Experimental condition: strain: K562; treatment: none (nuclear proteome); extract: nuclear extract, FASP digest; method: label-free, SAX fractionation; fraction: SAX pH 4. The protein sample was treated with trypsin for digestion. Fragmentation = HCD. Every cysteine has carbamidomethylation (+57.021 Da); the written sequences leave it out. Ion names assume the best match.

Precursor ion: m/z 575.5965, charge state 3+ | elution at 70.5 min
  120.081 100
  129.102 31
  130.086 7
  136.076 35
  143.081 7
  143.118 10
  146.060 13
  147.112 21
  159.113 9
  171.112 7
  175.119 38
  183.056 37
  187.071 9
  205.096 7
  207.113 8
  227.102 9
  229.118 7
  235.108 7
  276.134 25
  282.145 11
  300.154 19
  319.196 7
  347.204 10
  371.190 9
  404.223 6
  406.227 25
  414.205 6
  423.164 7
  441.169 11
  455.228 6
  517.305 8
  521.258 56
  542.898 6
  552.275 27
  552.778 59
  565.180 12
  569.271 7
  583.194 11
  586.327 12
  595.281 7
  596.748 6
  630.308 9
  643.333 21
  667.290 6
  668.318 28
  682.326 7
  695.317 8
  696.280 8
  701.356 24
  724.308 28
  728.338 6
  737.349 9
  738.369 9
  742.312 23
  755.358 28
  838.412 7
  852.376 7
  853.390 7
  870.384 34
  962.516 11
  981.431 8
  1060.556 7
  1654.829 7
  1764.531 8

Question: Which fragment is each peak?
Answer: 147.112 = y1, 319.196 = y3, 406.227 = y4, 521.258 = y5, 668.318 = y6, 755.358 = y7, 870.384 = y8, 441.169 = b4, 742.312 = b7, 129.102 = y1-H2O, 130.086 = y1-NH3, 737.349 = y7-H2O, 852.376 = y8-H2O, 423.164 = b4-H2O, 667.290 = b6-H2O, 724.308 = b7-H2O, 120.081 = immonium F

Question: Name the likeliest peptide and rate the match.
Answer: ESHSPFGLDSFN[+0.9840]STAK (firm, 99%)

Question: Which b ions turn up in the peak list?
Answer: b4 and b7.

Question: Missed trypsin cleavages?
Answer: Missed sites: 0.

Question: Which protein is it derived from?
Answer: Lysine-specific demethylase 3B (KDM3B, Q7LBC6), residues 1250 to 1265.

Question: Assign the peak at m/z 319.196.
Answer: The signal at m/z 319.196 is annotated y3: the last 3 residues (TAK), charge 1+.